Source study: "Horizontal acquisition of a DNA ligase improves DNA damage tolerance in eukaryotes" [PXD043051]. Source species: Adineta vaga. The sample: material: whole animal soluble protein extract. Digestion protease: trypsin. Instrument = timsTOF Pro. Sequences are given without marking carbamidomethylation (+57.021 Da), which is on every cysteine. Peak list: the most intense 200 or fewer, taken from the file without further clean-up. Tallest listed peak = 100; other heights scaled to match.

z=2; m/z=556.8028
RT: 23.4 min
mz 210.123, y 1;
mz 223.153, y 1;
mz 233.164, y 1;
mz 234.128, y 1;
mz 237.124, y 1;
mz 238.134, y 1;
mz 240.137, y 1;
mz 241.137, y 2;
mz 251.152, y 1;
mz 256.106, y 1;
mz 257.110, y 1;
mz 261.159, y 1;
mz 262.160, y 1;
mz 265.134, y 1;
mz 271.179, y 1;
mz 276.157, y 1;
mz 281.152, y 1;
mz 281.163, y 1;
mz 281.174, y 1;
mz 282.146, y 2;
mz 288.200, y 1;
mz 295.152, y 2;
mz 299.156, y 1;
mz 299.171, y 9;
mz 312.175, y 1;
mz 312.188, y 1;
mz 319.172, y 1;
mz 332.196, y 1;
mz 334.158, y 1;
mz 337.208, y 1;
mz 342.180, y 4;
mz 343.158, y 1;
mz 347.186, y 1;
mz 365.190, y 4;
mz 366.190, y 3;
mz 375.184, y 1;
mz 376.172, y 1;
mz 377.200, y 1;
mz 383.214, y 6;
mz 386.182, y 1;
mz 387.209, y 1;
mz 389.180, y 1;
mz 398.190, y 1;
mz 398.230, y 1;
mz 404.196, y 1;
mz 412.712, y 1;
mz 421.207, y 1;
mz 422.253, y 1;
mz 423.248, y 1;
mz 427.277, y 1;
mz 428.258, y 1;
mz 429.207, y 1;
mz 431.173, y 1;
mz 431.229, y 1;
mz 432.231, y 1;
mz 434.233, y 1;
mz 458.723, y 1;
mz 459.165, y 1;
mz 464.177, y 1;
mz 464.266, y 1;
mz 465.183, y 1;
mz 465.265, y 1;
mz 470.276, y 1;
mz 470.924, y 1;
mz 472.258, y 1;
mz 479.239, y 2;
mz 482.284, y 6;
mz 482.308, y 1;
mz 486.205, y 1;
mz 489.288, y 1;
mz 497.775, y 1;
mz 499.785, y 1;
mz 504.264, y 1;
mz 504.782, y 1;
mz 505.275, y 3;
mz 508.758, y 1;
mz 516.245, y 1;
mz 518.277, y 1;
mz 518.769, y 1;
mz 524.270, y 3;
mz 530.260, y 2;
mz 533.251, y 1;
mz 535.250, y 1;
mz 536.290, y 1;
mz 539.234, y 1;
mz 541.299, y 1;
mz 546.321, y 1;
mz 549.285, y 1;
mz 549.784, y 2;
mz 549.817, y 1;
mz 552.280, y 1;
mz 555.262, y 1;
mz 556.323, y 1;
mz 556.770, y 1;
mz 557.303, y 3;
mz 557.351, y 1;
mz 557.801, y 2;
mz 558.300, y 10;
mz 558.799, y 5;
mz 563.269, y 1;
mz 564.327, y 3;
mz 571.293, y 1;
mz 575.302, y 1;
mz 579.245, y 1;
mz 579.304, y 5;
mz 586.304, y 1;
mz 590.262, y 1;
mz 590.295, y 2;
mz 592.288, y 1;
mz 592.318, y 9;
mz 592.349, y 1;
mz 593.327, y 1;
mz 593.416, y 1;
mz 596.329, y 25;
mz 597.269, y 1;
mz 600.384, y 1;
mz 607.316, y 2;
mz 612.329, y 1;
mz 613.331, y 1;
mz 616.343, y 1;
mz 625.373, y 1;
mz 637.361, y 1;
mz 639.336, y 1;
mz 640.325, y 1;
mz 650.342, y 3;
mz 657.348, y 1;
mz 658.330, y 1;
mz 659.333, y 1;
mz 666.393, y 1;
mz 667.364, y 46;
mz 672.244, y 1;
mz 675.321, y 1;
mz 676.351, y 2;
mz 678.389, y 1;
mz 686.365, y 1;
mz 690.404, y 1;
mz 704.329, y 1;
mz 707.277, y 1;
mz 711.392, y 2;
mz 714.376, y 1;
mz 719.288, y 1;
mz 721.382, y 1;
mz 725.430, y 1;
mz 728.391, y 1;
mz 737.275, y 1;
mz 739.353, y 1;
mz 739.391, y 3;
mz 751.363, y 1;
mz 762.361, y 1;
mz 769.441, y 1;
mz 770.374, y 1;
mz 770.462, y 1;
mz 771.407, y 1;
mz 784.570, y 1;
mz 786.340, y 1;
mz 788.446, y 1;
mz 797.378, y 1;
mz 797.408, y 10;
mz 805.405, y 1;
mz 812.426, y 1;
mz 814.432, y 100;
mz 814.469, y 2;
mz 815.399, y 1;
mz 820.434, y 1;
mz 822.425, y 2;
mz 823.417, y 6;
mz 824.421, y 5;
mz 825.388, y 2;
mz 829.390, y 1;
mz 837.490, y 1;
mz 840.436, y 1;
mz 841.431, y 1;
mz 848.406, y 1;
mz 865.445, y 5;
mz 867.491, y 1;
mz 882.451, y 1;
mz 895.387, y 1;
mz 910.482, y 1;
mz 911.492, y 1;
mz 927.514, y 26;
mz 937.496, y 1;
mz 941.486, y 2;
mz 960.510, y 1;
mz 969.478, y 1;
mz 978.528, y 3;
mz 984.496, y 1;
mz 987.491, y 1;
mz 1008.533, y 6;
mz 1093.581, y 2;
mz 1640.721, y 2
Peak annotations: 814.43 y7+, 667.36 y6+, 927.51 y8+, 596.33 y5+, 797.41 y7-NH3+, 299.17 b3+, 482.28 y4+, 383.21 y3+, 579.30 y5-NH3+, 650.34 y6-NH3+, 295.15 y2-NH3+, 282.15 b3-NH3+, 312.18 y2+, 499.79 y9++, 911.49 y8-NH3+ 13C, 233.16 int. IF-CO, 910.48 y8-NH3+, 464.27 y8++, 281.16 b3-H2O+, 271.18 a3+, 332.20 int. AIF, 261.16 int. IF
What it could be: {"NAIFANVAHR": 0.99}
Elemental formula: C49H77N17O13; Error: +2.1 ppm; Bonds covered: 8 of 9; Neutral mass: 1111.591 Da; Residues whose order the peaks leave open: H9-R10